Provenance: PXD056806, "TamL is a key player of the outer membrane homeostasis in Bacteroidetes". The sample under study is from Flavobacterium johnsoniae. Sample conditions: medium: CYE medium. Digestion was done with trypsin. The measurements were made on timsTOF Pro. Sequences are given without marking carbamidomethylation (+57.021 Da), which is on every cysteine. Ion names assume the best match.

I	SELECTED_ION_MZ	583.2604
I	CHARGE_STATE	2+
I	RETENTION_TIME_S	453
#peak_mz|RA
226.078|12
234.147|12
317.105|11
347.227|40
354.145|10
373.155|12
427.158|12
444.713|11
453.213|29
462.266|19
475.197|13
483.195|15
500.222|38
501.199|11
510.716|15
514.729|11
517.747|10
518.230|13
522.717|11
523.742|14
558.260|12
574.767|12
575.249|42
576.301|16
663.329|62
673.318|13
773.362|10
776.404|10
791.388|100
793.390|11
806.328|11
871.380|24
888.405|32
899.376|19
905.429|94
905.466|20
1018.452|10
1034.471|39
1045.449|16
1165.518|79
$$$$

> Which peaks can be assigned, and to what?
234.147 [y2]; 347.227 [y3]; 444.713 [y8-NH3 2+]; 453.213 [y8 2+]; 517.747 [y9 2+]; 576.301 [y5]; 663.329 [y6]; 791.388 [y7]; 888.405 [y8-NH3]; 905.429 [y8]; 1034.471 [y9]; 1165.518 [parent]

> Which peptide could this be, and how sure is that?
1. MENQSNDISK | 0.99